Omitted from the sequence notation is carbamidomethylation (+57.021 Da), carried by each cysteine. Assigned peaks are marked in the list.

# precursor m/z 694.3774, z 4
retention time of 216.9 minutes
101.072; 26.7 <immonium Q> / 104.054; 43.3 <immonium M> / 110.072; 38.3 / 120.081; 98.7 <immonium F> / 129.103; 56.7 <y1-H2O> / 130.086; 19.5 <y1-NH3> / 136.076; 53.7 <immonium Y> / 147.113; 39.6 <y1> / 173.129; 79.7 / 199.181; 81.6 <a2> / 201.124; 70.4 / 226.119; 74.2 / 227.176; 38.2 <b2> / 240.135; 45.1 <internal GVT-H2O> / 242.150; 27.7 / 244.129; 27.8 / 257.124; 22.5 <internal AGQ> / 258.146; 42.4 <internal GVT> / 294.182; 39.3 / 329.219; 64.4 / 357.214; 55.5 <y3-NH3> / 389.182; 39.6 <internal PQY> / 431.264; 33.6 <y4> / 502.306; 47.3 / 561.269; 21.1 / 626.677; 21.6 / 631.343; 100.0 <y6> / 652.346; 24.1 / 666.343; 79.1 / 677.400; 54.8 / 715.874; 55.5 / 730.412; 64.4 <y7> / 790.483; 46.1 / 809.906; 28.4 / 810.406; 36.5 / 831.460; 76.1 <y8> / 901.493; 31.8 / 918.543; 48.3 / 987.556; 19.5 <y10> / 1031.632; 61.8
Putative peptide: ILPQYIFNSRDPIVMGVTVEAGQVK (90%)
Chemical formula: C126H204N32O36S | Precursor error: -1.1 ppm | Intensity explained: 49% | Source protein: Eukaryotic translation initiation factor 5B (EIF5B, O60841) | Organism: Homo sapiens | Neutral mass: 2773.480 Da | Residues the ladder does not order: P3-M15, G16-V17, E20-A21, G22-V24

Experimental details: The sample was obtained from Homo sapiens. Experimental condition: material: cells; extract: HLA class I bound peptides (immunoprecipitation); fraction: SCX fraction 3. Peptide fragmentation: HCD.